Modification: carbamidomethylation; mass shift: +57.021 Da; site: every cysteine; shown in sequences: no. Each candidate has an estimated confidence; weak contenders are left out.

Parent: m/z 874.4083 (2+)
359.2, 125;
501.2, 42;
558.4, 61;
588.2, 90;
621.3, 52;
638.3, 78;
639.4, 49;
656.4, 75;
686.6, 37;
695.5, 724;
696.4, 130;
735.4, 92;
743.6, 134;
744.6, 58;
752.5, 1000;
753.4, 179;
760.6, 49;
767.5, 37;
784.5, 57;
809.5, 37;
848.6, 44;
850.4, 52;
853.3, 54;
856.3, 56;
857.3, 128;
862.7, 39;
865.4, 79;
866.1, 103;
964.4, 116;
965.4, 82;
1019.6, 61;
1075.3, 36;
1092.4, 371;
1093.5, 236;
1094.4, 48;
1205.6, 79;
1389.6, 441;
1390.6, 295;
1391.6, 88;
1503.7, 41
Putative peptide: MINPSIQNDFSYYR
Est. probability: 0.99
Modifications: none; Theoretical neutral mass: 1746.8036 Da; Mass error: -0.9 ppm; Matched intensity: 76%; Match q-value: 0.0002; Order not shown by the fragments: M1-I2, P4-S5, Y12-R14
Peak labels:
* 359.2 = b3
* 501.2 = y3
* 588.2 = y4
* 638.3 = b6-18
* 656.4 = b6
* 695.5 = y11(2+)
* 735.4 = y5
* 743.6 = y12-18(2+)
* 752.5 = y12(2+)
* 767.5 = b7-17
* 784.5 = b7
* 850.4 = y6
* 865.4 = prec-18(2+)
* 964.4 = y7
* 965.4 = y7 isotope
* 1092.4 = y8
* 1093.5 = y8 isotope
* 1205.6 = y9
* 1389.6 = y11
* 1390.6 = y11 isotope
* 1503.7 = y12

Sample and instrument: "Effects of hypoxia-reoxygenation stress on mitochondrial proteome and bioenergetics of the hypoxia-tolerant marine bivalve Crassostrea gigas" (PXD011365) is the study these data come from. The sample under study is from Magallana gigas. The sample: material: gill mitochondria; extract: phosphoprotein-enriched mitochondrial proteins. Proteins were cut into peptides with trypsin. MS2 resolution: low (0.5 m/z tolerance).